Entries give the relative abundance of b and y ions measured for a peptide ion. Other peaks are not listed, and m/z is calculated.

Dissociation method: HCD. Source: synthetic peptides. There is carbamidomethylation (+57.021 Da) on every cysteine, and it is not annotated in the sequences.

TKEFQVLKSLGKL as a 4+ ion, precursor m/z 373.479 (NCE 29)
517.3344 | 100% "y5";
645.4294 | 81% "y6";
317.2183 | 71% "y3";
379.7604 | 53% "y7^2";
429.2946 | 49% "y8^2";
359.1925 | 48% "b3";
323.2183 | 44% "y6^2";
230.1499 | 33% "b2";
430.3024 | 33% "y4";
132.1019 | 32% "y1";
260.1969 | 30% "y2";
758.5134 | 25% "y7";
506.2609 | 20% "b4";
463.9536 | 11% "y12^3";
329.2183 | 10% "y9^3";
634.3195 | 10% "b5";
317.6634 | 7% "b5^2";
631.3793 | 4% "y11^2";
159.1128 | 3% "y3^2";
259.1708 | 3% "y5^2";
857.5818 | 2% "y8"

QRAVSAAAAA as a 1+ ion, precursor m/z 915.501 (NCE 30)
826.4530 | 100% "b9";
285.1670 | 89% "b2";
542.3045 | 51% "b5";
755.4158 | 51% "b8";
613.3416 | 48% "b6";
356.2041 | 40% "b3";
684.3787 | 37% "b7";
455.2725 | 33% "b4"

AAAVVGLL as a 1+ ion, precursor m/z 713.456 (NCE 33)
313.1870 | 100% "b4";
214.1186 | 61% "b3";
469.2769 | 24% "b6";
412.2554 | 21% "b5";
401.2758 | 12% "y4";
245.1860 | 9% "y2";
582.3610 | 9% "b7";
143.0815 | 7% "b2";
302.2074 | 5% "y3";
500.3443 | 2% "y5"

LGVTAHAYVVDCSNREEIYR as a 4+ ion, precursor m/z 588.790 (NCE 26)
747.0236 | 100% "y19^3";
728.0164 | 30% "y18^3";
694.9936 | 22% "y17^3";
671.2962 | 17% "y10^2";
720.8304 | 15% "y11^2";
613.7828 | 11% "y9^2";
637.6320 | 10% "y15^3";
887.4149 | 10% "y14^2";
851.8963 | 9% "y13^2";
171.1128 | 8% "b2";
770.3646 | 6% "y12^2";
661.3110 | 4% "y16^3";
912.4938 | 4% "b9";
813.4254 | 3% "b8";
955.9443 | 3% "y15^2";
991.4629 | 2% "y16^2";
1041.9867 | 2% "y17^2"

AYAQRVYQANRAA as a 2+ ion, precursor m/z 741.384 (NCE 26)
705.8655 | 100% "y12^2";
661.3416 | 89% "b11^2";
696.8602 | 27% "b12^2";
793.3951 | 23% "y7";
892.4636 | 23% "y8";
689.3729 | 19% "b6";
630.3318 | 18% "y6";
502.2732 | 17% "y5";
852.4363 | 17% "b7";
980.4948 | 14% "b8";
235.1077 | 13% "b2";
590.3045 | 13% "b5";
161.0921 | 10% "y2"

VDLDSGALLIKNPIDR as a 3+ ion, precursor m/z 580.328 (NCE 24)
762.9409 | 100% "y14^2";
820.4543 | 63% "y15^2";
706.3988 | 59% "y13^2";
648.8853 | 34% "y12^2";
215.1026 | 33% "b2";
605.3693 | 11% "y11^2";
614.3256 | 6% "y5";
328.1867 | 5% "b3";
742.4206 | 5% "y6";
443.2137 | 4% "b4";
500.2827 | 4% "y4";
175.1190 | 3% "y1";
371.7140 | 2% "y6^2";
855.5047 | 2% "y7";
968.5887 | 2% "y8";
541.3400 | 1% "y9^2";
576.8586 | 1% "y10^2";
884.4724 | 1% "b9";
997.5565 | 1% "b10"

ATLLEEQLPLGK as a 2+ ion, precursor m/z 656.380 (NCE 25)
414.2711 | 100% "y4";
913.4989 | 62% "y8";
286.1761 | 33% "b3";
1026.5830 | 33% "y9";
784.4564 | 32% "y7";
204.1343 | 23% "y2";
570.3372 | 20% "y10^2";
399.2602 | 19% "b4";
527.3552 | 17% "y5";
173.0921 | 13% "b2";
655.4138 | 13% "y6";
898.4880 | 13% "b8";
513.7951 | 9% "y9^2";
528.3028 | 9% "b5";
1139.6670 | 9% "y10";
317.2183 | 5% "y3";
785.4039 | 5% "b7";
147.1128 | 4% "y1";
657.3454 | 4% "b6";
457.2531 | 2% "y8^2";
620.8610 | 2% "y11^2";
1108.6249 | 2% "b10";
995.5408 | 1% "b9"

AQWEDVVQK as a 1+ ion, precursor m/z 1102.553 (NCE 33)
729.3203 | 100% "b6";
630.2518 | 99% "b5";
374.2398 | 84% "y3";
200.1030 | 78% "b2";
275.1714 | 52% "y2";
386.1823 | 50% "b3";
473.3082 | 50% "y4";
588.3351 | 50% "y5";
515.2249 | 37% "b4";
828.3887 | 36% "b7";
903.4570 | 35% "y7";
717.3777 | 30% "y6";
147.1128 | 9% "y1"

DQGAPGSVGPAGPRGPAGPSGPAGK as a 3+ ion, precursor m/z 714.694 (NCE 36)
301.1143 | 100% "b3";
885.9659 | 98% "y21^2";
244.0928 | 57% "b2";
715.8786 | 46% "y17^2";
372.2242 | 17% "y4";
837.4395 | 17% "y20^2";
147.1128 | 16% "y1";
687.3679 | 16% "y16^2";
204.1343 | 15% "y2";
429.2456 | 13% "y5";
372.1514 | 12% "b4";
765.4128 | 10% "y18^2";
949.9952 | 10% "y23^2";
670.3519 | 9% "y8";
808.9288 | 9% "y19^2";
838.4418 | 7% "y10";
613.3304 | 6% "y7";
603.3229 | 4% "y14^2";
275.1714 | 3% "y3";
516.2776 | 3% "y6";
895.4632 | 3% "y11";
921.4845 | 3% "y22^2";
1148.6171 | 3% "y13";
1205.6385 | 3% "y14";
1373.7284 | 3% "y16";
1430.7499 | 3% "y17";
741.3890 | 2% "y9";
574.8122 | 1% "y13^2"

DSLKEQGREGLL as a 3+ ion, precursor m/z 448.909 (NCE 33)
132.1019 | 100% "y1";
550.7702 | 39% "b10^2";
203.0663 | 24% "b2";
515.2880 | 21% "y9^2";
901.4738 | 14% "y8";
571.8300 | 12% "y10^2";
607.3122 | 11% "b11^2";
644.3726 | 10% "y6";
772.4312 | 6% "y7";
457.7382 | 4% "b8^2";
615.3461 | 4% "y11^2";
245.1860 | 3% "y2";
522.2595 | 3% "b9^2";
573.2878 | 3% "b5";
1100.5331 | 3% "b10";
316.1503 | 2% "b3";
587.3511 | 2% "y5";
444.2453 | 1% "b4";
1029.5687 | 1% "y9"

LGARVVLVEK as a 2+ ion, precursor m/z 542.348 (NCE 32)
808.5403 | 100% "b8";
709.4719 | 99% "b7";
937.5829 | 78% "b9";
147.1128 | 60% "y1";
276.1554 | 36% "y2";
596.3879 | 34% "b6";
375.2238 | 13% "y3";
355.2396 | 9% "b7^2";
298.6976 | 8% "b6^2";
398.2510 | 5% "b4";
488.3079 | 5% "y4";
171.1128 | 4% "b2";
485.8058 | 4% "y9^2";
497.3195 | 4% "b5";
970.6044 | 4% "y9";
404.7738 | 3% "b8^2";
686.4447 | 2% "y6";
913.5829 | 1% "y8"

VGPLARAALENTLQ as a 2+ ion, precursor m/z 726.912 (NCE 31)
1015.5531 | 100% "y9";
1086.5902 | 66% "y10";
648.8671 | 29% "y12^2";
438.2711 | 25% "b5";
254.1499 | 21% "b3";
1199.6743 | 11% "y11";
367.2340 | 10% "b4";
677.3779 | 6% "y13^2";
594.3722 | 5% "b6";
1296.7271 | 2% "y12";
1353.7485 | 2% "y13";
157.0972 | 1% "b2"

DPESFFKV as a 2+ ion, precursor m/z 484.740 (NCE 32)
246.1812 | 100% "y2";
627.3501 | 69% "y5";
213.0870 | 63% "b2";
427.2263 | 61% "y7^2";
756.3926 | 61% "y6";
393.2496 | 49% "y3";
342.1296 | 43% "b3";
118.0863 | 33% "y1";
540.3181 | 28% "y4";
429.1616 | 19% "b4";
576.2300 | 14% "b5";
723.2985 | 14% "b6";
853.4454 | 6% "y7"